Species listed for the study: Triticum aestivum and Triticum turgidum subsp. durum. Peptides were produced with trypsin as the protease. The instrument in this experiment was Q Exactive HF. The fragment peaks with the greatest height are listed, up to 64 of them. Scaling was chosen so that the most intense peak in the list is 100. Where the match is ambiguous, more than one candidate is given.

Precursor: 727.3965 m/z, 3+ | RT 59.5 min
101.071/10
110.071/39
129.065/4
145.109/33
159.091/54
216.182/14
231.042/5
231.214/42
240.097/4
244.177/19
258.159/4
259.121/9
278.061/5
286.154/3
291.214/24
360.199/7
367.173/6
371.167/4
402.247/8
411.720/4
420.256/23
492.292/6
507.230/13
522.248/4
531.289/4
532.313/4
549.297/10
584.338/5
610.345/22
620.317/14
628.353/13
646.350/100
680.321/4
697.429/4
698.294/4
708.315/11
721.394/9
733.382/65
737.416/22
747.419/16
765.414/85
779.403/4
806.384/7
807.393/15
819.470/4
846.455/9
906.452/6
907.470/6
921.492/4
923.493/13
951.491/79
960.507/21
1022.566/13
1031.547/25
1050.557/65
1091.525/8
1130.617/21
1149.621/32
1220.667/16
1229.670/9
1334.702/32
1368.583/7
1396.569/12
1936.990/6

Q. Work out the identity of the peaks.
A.
291.214: y1+ +K(itraq4)
420.256: y2+ +E
549.297: y3+ +E
646.350: y4+ +P
733.382: y5+ +S
846.455: y6+ +I
960.507: y7+ +N
1031.547: y8+ +A
1130.617: y9+ +V
1229.670: y10+ +V
1936.990: y15+
244.177: b1+ +(itraq4)-V
628.353: b4+ +PWT
765.414: b5+ +H
951.491: b6+ +W
1050.557: b7+ +V
1149.621: b8+ +V
1220.667: b9+ +A
1334.702: b10+ +N
402.247: y2-H2O+
531.289: y3-H2O+
610.345: b4-H2O+
216.182: a1+
737.416: a5+
923.493: a6+
1022.566: a7+
721.394: precursor-H2O+++
258.159: int WV-CO
286.154: int WV
807.393: int PWTHWV
110.071: immonium H
159.091: immonium W
145.109: intact tag

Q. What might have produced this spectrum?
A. {"(itraq4)-VPWTHWVVANISPEEK(itraq4)": "very strong"}